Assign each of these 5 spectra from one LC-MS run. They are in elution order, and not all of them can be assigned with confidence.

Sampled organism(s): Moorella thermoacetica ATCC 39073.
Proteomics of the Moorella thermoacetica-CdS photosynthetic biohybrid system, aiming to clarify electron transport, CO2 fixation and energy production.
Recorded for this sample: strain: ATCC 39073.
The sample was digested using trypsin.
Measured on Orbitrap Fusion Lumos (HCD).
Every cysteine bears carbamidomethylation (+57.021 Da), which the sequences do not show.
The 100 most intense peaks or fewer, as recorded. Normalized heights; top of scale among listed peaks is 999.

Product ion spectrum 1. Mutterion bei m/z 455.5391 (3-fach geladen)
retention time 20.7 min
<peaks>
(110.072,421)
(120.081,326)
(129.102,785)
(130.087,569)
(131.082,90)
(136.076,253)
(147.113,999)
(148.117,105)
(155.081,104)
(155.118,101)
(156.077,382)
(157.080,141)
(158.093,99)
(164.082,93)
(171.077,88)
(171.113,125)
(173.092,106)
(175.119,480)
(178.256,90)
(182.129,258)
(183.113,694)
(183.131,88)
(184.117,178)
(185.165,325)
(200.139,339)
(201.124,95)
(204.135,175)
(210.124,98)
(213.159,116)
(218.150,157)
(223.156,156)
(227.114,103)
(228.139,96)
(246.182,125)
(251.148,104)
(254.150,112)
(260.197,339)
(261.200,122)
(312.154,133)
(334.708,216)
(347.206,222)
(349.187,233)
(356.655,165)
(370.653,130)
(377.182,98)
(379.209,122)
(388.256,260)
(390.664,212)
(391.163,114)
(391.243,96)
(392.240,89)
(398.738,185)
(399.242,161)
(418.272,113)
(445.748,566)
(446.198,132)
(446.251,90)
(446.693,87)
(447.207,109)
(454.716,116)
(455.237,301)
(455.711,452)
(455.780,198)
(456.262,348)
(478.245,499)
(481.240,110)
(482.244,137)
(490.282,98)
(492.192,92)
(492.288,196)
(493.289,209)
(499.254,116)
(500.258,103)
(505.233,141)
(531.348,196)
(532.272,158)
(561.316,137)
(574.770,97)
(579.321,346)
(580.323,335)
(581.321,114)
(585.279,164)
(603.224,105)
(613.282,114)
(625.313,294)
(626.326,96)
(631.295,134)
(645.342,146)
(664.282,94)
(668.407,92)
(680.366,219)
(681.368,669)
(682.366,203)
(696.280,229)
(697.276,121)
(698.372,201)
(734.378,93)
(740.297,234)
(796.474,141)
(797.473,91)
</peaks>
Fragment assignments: 175.12 is y1, 347.21 is y3, 478.25 is y4, 625.31 is y5, 574.77 is y9^2, 740.30 is b6, 370.65 is b6^2, 158.09 is y1-17, 110.07 is immonium H, 120.08 is immonium F
Sequence: DTDRDHFMTAR, probability 99%
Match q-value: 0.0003
Precursor neutral mass: 1363.595 Da

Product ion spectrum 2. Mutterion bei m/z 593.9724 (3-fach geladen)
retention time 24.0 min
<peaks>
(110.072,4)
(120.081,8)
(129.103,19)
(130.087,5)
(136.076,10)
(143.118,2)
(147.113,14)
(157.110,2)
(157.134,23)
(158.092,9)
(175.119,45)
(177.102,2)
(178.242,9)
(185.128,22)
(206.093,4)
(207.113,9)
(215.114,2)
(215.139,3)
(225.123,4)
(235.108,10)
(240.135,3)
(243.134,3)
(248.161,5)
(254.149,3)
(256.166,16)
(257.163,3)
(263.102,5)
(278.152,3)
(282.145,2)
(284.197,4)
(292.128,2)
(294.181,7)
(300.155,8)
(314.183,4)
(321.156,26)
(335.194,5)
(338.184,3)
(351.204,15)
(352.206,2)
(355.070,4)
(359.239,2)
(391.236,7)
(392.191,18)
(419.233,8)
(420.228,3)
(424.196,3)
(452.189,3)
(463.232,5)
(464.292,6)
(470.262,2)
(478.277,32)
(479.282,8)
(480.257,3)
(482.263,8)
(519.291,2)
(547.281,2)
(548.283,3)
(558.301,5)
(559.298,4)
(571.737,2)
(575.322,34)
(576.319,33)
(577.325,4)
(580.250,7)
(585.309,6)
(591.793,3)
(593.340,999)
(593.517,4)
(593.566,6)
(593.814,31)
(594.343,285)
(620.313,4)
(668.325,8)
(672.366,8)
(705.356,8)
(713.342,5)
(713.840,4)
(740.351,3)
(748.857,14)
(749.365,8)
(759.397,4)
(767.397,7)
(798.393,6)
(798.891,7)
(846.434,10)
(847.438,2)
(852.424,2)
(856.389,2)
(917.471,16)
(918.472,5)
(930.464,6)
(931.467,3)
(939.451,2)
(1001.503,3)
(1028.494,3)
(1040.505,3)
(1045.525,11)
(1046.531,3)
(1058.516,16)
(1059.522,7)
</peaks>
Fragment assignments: 175.12 is y1, 359.24 is y3, 575.32 is y5, 672.37 is y6, 759.40 is y7, 846.43 is y8, 917.47 is y9, 1045.53 is y10, 591.79 is y11^2, 620.31 is y12^2, 713.34 is y14^2, 748.86 is y15^2, 798.39 is y16^2, 185.13 is b2, 284.20 is b3, 157.11 is y1-18, 158.09 is y1-17, 1028.49 is y10-17, 740.35 is y15-17^2, 157.13 is a2, 424.20 is int(HQAS), 452.19 is int(EGHQ), 110.07 is immonium H, 713.84 is y14^2 isotope, 749.37 is y15^2 isotope, 798.89 is y16^2 isotope, 847.44 is y8 isotope, 918.47 is y9 isotope, 1046.53 is y10 isotope
Sequence: ALVAGEGHQASSPSEAIR, probability 99%
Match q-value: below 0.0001
From protein: 2,3-bisphosphoglycerate-independent phosphoglycerate mutase (gpmI, Q2RLT9)
Precursor neutral mass: 1778.895 Da
Probably mixed in: KGAYVADFSTK, 2+, precursor 593.81. Ions: 147.11 is y1, 248.16 is y2, 257.16 is b3, 335.19 is y3, 420.23 is b4, 482.26 is y4, 519.29 is b5, 668.33 is y6, 705.36 is b7, 767.40 is y7, 852.42 is b8, 939.45 is b9, 1040.51 is b10, 1058.52 is y10

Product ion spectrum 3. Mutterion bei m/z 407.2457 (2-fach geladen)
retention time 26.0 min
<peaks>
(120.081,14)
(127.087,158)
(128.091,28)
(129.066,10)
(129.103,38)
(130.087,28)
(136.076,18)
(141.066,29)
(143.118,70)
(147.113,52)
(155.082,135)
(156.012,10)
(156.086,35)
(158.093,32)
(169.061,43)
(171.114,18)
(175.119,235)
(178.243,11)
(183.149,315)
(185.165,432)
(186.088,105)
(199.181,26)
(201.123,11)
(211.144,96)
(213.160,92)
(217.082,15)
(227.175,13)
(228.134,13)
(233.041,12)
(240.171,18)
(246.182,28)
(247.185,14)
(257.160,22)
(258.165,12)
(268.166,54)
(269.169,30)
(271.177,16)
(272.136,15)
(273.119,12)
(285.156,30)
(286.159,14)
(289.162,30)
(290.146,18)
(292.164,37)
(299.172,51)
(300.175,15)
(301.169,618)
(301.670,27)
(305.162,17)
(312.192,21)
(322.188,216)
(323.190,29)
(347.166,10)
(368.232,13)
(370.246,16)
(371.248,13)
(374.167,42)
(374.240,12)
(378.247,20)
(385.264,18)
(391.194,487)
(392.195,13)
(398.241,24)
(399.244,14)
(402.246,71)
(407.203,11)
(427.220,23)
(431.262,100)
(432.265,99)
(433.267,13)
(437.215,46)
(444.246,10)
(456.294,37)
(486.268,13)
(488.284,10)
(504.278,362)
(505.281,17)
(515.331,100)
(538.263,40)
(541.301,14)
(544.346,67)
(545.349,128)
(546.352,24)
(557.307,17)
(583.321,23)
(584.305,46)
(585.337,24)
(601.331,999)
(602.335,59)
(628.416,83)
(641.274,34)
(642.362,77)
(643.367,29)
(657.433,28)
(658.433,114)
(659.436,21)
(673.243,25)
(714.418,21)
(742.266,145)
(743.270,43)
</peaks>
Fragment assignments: 175.12 is y1, 290.15 is y2, 391.19 is y3, 504.28 is y4, 601.33 is y5, 301.17 is y5^2, 714.42 is y6, 213.16 is b2, 158.09 is y1-17, 272.14 is y2-18, 273.12 is y2-17, 374.17 is y3-17, 486.27 is y4-18, 583.32 is y5-18, 584.31 is y5-17, 292.16 is y5-18^2, 185.17 is a2, 398.24 is p-18^2, 183.15 is int(LP-28), 211.14 is int(LP), 217.08 is int(TD), 312.19 is int(PIT), 427.22 is int(PITD), 301.67 is y5^2 isotope, 392.20 is y3 isotope, 505.28 is y4 isotope, 602.34 is y5 isotope
Sequence: VLPITDR, probability 99%
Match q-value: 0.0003
Precursor neutral mass: 812.477 Da
Probably mixed in: GPLIGGAVK, 2+, precursor 406.26. Ions: 147.11 is y1, 155.08 is b2, 246.18 is y2, 268.17 is b3, 374.24 is y4, 431.26 is y5, 544.35 is y6, 657.43 is y7

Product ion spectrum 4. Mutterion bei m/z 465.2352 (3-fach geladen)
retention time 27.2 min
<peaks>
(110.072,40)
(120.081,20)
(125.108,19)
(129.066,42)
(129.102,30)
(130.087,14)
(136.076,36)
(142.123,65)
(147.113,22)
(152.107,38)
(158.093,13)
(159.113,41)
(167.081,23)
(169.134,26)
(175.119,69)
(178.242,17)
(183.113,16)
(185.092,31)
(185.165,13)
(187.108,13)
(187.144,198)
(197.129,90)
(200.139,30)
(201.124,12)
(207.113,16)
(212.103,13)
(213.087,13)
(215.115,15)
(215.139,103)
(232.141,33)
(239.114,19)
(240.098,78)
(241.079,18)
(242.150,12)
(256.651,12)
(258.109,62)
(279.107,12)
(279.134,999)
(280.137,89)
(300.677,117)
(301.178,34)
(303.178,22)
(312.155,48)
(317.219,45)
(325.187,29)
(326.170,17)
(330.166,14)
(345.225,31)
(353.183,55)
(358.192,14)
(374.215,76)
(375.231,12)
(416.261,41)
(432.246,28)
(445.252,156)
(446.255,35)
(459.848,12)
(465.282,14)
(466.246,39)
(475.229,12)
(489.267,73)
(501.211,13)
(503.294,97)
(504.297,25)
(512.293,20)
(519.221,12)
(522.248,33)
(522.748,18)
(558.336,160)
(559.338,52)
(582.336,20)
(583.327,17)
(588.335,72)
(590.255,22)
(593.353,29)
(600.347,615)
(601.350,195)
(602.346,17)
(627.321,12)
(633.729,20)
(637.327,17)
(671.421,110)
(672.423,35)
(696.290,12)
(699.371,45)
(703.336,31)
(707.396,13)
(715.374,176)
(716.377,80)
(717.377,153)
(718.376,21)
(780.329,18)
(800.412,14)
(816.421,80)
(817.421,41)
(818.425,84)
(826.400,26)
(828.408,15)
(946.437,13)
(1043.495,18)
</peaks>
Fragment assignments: 175.12 is y1, 375.23 is y3, 512.29 is y4, 256.65 is y4^2, 239.11 is b2, 158.09 is y1-17, 110.07 is immonium H, 120.08 is immonium F
Sequence: HTIPGDFNHVTR, probability 65%
Precursor neutral mass: 1392.684 Da
Probably mixed in: LTDPSAIGR, 2+, precursor 465.26. Ions: 215.14 is b2, 232.14 is y2, 330.17 is b3, 345.23 is y3, 416.26 is y4, 503.29 is y5, 600.35 is y6, 715.37 is y7, 816.42 is y8

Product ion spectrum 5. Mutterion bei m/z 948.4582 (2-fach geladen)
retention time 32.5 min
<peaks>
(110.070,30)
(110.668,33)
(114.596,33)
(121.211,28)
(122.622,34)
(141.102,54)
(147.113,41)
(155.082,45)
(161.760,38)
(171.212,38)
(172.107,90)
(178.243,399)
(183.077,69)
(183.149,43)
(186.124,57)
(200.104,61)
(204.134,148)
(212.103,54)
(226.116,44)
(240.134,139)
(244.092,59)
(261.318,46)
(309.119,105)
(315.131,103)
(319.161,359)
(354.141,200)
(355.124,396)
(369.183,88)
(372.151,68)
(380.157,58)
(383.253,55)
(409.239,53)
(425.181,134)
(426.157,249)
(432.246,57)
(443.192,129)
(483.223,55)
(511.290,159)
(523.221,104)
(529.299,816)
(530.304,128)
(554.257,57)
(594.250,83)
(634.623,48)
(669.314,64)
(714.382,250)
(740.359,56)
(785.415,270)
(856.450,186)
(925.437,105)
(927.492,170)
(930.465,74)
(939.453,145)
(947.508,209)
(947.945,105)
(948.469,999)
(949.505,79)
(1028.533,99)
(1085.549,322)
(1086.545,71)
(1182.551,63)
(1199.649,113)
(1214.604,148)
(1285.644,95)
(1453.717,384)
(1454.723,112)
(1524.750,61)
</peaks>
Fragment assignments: 147.11 is y1, 204.13 is y2, 319.16 is y3, 432.25 is y4, 529.30 is y5, 714.38 is y7, 785.42 is y8, 856.45 is y9, 927.49 is y10, 1028.53 is y11, 1085.55 is y12, 1214.60 is y13, 1285.64 is y14, 1453.72 is y16, 1524.75 is y17, 200.10 is b2, 372.15 is b4, 443.19 is b5, 1182.55 is b14, 186.12 is y2-18, 511.29 is y5-18, 183.08 is b2-17, 354.14 is b4-18, 355.12 is b4-17, 425.18 is b5-18, 426.16 is b5-17, 523.22 is b6-17, 594.25 is b7-17, 172.11 is a2, 939.45 is p-18^2, 240.13 is int(APA), 244.09 is int(AGD), 315.13 is int(AGDA), 530.30 is y5 isotope, 1086.55 is y12 isotope, 1454.72 is y16 isotope
Sequence: QAGDAPAAEGTAAAGQPLDGK, probability 99%
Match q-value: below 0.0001
Precursor neutral mass: 1894.902 Da